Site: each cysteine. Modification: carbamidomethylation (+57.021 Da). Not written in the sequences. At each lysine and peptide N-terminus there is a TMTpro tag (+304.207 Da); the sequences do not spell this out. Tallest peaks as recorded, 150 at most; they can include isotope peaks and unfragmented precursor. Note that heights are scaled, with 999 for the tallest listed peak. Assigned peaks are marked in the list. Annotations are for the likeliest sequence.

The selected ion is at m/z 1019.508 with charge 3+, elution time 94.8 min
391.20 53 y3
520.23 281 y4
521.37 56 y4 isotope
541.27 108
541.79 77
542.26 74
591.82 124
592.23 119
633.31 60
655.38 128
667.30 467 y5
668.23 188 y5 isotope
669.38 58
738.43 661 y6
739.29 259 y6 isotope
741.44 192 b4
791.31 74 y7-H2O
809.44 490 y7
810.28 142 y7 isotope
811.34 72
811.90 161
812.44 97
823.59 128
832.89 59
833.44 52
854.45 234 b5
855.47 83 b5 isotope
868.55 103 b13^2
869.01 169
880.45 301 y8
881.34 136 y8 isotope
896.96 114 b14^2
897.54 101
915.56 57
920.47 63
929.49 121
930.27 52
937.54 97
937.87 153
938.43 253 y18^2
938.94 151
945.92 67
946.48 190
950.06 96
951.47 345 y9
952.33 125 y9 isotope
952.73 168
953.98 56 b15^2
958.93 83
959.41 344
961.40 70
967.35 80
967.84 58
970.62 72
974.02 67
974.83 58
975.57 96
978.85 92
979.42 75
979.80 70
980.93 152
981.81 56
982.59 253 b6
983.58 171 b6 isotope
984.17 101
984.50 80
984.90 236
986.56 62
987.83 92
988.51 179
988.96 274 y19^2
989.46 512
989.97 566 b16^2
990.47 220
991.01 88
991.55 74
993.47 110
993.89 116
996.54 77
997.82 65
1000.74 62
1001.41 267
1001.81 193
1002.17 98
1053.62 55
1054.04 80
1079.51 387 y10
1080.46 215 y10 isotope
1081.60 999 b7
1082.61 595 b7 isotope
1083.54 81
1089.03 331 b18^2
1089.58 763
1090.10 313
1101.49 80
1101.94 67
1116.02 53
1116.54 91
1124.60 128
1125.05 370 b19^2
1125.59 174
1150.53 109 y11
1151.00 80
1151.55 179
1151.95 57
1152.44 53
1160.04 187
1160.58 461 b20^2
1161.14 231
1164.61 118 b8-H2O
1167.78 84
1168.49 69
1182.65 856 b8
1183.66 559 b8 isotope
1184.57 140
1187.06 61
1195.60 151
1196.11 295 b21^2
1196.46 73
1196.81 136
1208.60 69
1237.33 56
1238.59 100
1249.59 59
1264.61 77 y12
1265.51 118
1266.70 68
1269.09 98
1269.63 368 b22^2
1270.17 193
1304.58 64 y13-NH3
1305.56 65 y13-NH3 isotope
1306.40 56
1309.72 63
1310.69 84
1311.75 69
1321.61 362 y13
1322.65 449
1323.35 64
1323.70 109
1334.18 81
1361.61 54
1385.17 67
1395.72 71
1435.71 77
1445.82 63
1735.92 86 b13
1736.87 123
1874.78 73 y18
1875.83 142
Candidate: DYSALQVTPDDLLGNAQAAAAFETDR - almost certain, 99%
Modified residues: only the fixed ones
Calculated monoisotopic mass: 3055.5059 Da
Source protein: Peptidase, M13 family (PepO) (KY5_7856, A0A291QN07)
Protein positions: 403-428
Species: Streptomyces formicae
Precursor neutral mass: 3055.502 Da

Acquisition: The sample under study is from Streptomyces formicae. Sample details: material: whole-cell biomass; medium: SFM agar; time: 5 days growth. Digestion was done with trypsin. Setup: Orbitrap Eclipse, CID. Fragment m/z values are accurate only to about 0.5.